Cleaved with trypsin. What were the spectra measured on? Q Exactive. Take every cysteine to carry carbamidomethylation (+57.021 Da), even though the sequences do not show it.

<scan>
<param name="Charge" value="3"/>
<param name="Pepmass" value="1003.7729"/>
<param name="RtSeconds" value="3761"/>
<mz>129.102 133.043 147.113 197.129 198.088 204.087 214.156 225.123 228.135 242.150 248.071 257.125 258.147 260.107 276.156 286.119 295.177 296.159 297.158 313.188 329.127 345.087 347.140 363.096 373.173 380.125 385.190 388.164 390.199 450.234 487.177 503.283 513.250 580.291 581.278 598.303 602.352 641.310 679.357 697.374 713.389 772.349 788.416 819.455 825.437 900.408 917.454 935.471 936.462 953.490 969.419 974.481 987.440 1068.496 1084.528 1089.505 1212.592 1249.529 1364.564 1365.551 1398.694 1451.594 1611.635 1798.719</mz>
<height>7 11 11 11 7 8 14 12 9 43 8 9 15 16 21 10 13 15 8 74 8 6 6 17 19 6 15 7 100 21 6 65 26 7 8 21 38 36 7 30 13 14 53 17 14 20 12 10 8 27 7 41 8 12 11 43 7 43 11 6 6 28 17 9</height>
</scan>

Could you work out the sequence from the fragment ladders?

Neutral precursor mass: 3008.297 Da, from m/z 1003.7729 at charge 3+.

Beginning at water plus a proton (19.018), read the y ions from the C-terminus:
y1 147.113: +128.095 = K
y2 276.156: +129.043 = E
y3 390.199: +114.043 = N
y4 503.283: +113.084 = L/I
y5 602.352: +99.069 = V
y 788.416: +186.064 = a gap that may be W, or A + D, or E + G (this step gives no order)
y 917.454: +129.038 = E
y 974.481: +57.027 = G
y 1089.505: +115.024 = perhaps D
y 1249.529: +160.024 = C(+57.02)
y 1364.564: +115.035 = D
y 1451.594: +87.030 = S
y 1611.635: +160.041 = C(+57.02)
Final y -> MH+: 1397.67 = unidentified residues

b ladder (N-terminus first), start = proton (1.007):
b2 242.150: +241.143 = a gap that may be L/I + Q (this step gives no order)
b3 313.188: +71.038 = A
b 598.303: +285.115 = unidentified residues
b 697.374: +99.071 = V
b 825.437: +128.063 = Q
b 953.490: +128.053 = Q
b 1084.528: +131.038 = M
b 1212.592: +128.064 = Q
b 1398.694: +186.102 = a gap that may be S + V (this step gives no order)

Together the steps give [241.143]A[285.115]VQQMQ[186.102]CSDC[115.024]GE[186.064]VLNEK, with each open stretch written as its mass. Read L as L or I.

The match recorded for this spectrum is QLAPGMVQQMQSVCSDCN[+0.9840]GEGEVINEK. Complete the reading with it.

The gap of 241.143 is QL, calculated 241.143.
The gap of 285.115 is PGM, calculated 285.115.
The gap of 186.102 is SV, calculated 186.100.
The gap of 115.024 is N[+0.9840], calculated 115.027.
The gap of 186.064 is GE, calculated 186.064.
Calculated mass 3008.298 Da; observed 3008.297 Da.

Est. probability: 99%
Peak assignments: 390.199 is y3, 313.188 is b3, 503.283 is y4, 788.416 is y7, 1249.529 is y11, 1089.505 is y10, 242.150 is b2, 974.481 is y9, 602.352 is y5, 641.310 is PGMVQQ internal, 697.374 is b7, 1451.594 is y13, 953.490 is b9, 513.250 is PGMVQ internal, 450.234 is b5-NH3, 598.303 is b6, 276.156 is y2, 373.173 is y3-NH3, 1611.635 is y14, 363.096 is CSD internal, 260.107 is QM internal, 385.190 is PGMV internal, 296.159 is b3-NH3, 258.147 is y2-H2O, 214.156 is a2, 825.437 is b8, 295.177 is b3-H2O, 713.389 is y6-H2O, 917.454 is y8, 225.123 is b2-NH3, 1084.528 is b10, 147.113 is y1, 133.043 is imm C(cam), 1364.564 is y12, 935.471 is b9-H2O, 257.125 is QQ internal, 228.135 is VQ internal, 936.462 is b9-NH3, 329.127 is MQS-H2O internal, 581.278 is b6-NH3, 248.071 is CS internal, 1212.592 is b11, 129.102 is y1-H2O, 679.357 is b7-H2O, 388.164 is QQM internal, 580.291 is b6-H2O, 1398.694 is b13, 345.087 is CSD-H2O internal, 347.140 is MQS internal